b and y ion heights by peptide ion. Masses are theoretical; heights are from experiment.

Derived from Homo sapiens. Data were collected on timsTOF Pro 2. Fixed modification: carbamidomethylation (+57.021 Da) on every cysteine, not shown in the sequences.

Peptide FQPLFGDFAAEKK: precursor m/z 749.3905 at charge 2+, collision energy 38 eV
275.208=500 y2 / 276.134=861 b2 / 373.187=287 b3 / 404.250=275 y3 / 475.287=175 y4 / 486.271=262 b4 /
546.325=999 y5 / 633.340=125 b5 / 693.393=312 y6 / 808.420=250 y7 / 865.441=137 y8 / 1012.510=937 y9 /
1094.531=325 b10 / 1125.594=300 y10 / 1222.647=887 y11 / 1351.668=287 b12

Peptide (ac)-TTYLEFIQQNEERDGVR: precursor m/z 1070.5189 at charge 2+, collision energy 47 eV
331.209=999 y3 / 602.337=207 y5 / 731.379=773 y6 / 797.372=942 b6 / 1280.616=923 b10

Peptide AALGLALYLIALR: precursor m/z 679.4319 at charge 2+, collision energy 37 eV
497.308=513 b6 / 585.408=416 y5 / 748.472=333 y6 / 861.556=500 y7 / 932.593=999 y8 / 1215.782=333 y11